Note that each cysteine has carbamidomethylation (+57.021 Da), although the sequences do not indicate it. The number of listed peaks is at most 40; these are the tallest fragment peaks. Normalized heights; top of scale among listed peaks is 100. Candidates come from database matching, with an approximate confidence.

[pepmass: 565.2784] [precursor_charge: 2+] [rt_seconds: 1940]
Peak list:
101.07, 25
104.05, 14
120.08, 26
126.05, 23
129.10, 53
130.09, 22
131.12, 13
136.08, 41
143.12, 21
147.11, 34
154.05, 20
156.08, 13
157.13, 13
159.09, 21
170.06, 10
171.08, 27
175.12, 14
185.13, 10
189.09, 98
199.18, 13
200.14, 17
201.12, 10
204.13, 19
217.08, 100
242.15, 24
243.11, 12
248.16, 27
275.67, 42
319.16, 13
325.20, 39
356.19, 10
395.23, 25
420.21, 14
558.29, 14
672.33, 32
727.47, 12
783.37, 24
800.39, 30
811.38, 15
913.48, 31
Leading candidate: SELQNYFTK [0.99]
Mass error: -2.6 ppm
Cleavages seen: 7 of 8
Organism: Homo sapiens
Neutral mass: 1128.542 Da
Matched peaks: imm(Q) 101.07; imm(F) 120.08; y1-H2O 129.10; y1-NH3 130.09; imm(Y) 136.08; y1 147.11; a2 189.09; b2 217.08; internal LQ 242.15; internal QN 243.11; y2 248.16; internal LQN 356.19; y3 395.23; y4 558.29; y5 672.33; y6-NH3 783.37; y6 800.39; y7 913.48

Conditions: organism=Homo sapiens. The sample: run type: fraction series; strain: MHCC97H; material: cells; health: hepatocellular carcinoma; method: Q Exactive, data-dependent LC-MS/MS. The experiment used HCD for fragmentation.